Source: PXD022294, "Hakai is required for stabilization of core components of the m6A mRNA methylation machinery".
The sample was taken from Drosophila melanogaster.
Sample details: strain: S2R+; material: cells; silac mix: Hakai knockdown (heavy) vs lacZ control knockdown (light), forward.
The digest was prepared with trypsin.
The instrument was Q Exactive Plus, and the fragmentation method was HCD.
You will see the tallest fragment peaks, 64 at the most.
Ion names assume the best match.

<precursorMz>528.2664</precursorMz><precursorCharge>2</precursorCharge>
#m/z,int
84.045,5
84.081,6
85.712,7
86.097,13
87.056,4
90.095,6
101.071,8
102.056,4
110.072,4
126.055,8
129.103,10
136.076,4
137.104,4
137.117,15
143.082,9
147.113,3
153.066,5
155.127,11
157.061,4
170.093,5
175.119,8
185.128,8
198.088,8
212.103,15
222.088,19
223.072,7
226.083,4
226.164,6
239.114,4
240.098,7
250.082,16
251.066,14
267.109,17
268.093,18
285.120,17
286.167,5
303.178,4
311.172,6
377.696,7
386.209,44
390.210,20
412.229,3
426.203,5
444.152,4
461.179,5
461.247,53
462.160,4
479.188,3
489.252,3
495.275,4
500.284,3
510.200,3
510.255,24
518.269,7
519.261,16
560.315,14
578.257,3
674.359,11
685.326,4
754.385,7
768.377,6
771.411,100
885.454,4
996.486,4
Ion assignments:
175.119: y_1
303.178: y_2
390.210: y_3
461.247: y_4
560.315: y_5
674.359: y_6
771.411: y_7
386.209: y_7^2+
885.454: y_8
285.120: b_2
754.385: y_7-17
377.696: y_7-17^2+
267.109: b_2-18
268.093: b_2-17
479.188: b_4-17
578.257: b_5-17
143.082: a_1
519.261: prec-18^2+
212.103: int. NP
311.172: int. PNV
84.045: immonium Q-17
87.056: immonium N
101.071: immonium Q
Ranking:
* [Acetyl]-QNPNVASQR 80%
* none of these 20%
Precursor neutral mass: 1054.518 Da